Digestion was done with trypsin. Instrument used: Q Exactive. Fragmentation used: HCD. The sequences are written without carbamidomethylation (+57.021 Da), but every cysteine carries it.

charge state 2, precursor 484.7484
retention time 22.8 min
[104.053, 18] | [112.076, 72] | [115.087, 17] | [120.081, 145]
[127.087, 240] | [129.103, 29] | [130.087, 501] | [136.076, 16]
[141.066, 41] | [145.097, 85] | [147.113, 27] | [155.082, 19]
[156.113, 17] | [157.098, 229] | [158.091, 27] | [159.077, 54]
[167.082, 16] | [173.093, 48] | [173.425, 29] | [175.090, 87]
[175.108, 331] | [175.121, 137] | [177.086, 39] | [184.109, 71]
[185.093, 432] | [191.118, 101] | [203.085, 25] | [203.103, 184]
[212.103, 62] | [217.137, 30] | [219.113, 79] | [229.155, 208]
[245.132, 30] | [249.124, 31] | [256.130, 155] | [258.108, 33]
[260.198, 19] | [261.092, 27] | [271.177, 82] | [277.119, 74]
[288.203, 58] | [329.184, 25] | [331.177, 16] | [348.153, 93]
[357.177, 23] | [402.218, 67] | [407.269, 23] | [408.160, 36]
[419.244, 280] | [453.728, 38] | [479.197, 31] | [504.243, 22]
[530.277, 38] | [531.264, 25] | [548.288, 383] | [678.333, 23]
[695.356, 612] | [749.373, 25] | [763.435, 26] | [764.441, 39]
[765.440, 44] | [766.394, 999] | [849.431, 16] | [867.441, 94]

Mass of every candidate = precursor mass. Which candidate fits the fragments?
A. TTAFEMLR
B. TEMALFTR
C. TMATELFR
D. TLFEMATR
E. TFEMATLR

A, sequence TTAFEMLR.

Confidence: secure
Fragment matches: 175.121 -> y1, 288.203 -> y2, 419.244 -> y3, 548.288 -> y4, 695.356 -> y5, 766.394 -> y6, 867.441 -> y7, 203.103 -> b2, 158.091 -> y1-NH3, 271.177 -> y2-NH3, 402.218 -> y3-NH3, 530.277 -> y4-H2O, 531.264 -> y4-NH3, 678.333 -> y5-NH3, 749.373 -> y6-NH3, 849.431 -> y7-H2O, 185.093 -> b2-H2O, 256.130 -> b3-H2O, 175.108 -> a2, 145.097 -> internal-TA-CO, 155.082 -> internal-TA-H2O, 173.093 -> internal-TA, 191.118 -> internal-AF-CO, 217.137 -> internal-ML-CO, 219.113 -> internal-AF, 245.132 -> internal-ML, 249.124 -> internal-FE-CO, 261.092 -> internal-EM, 277.119 -> internal-FE, 408.160 -> internal-FEM, 479.197 -> internal-AFEM, 104.053 -> Imm-M, 120.081 -> Imm-F